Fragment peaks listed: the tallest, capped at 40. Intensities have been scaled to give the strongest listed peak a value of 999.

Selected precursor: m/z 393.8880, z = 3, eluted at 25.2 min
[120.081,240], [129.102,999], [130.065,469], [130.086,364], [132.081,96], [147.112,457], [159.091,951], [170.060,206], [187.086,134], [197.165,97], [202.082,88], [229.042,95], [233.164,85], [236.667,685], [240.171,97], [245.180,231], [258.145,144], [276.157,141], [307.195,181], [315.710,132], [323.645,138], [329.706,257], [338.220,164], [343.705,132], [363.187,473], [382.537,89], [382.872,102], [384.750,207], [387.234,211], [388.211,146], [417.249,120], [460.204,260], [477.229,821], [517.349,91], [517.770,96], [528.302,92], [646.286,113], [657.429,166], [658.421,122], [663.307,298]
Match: KKFIWNSEK (0.99)
Monoisotopic mass: 1178.6448 Da | Backbone bonds with an ion: 6 of 8 | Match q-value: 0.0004 | Source protein: Sodium/potassium-transporting ATPase subunit beta-1 (ATP1B1, P05026) | Protein positions: 13-21 | Taxon: Homo sapiens | Observed mass: 1178.642 Da
Peak assignments: 129.102 b2^2+, 159.091 W immonium, 477.229 y4, 363.187 y3, 147.112 y1, 130.086 y1-NH3, 663.307 y5, 460.204 y4-NH3, 120.081 F immonium, 387.234 b3-NH3, 388.211 p-NH3^3+, 258.145 y2-H2O, 276.157 y2, 323.645 y5-NH3^2+, 343.705 b5-NH3^2+, 646.286 y5-NH3, 240.171 b2-NH3, 517.770 y8-NH3^2+, 517.349 b4, 202.082 internal NS

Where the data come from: Sample species: Homo sapiens. Recorded for this sample: material: frontal cortex; clinical group: Alzheimer's disease. Protease used: Lys-N. Which instrument and fragmentation? Orbitrap Eclipse and HCD.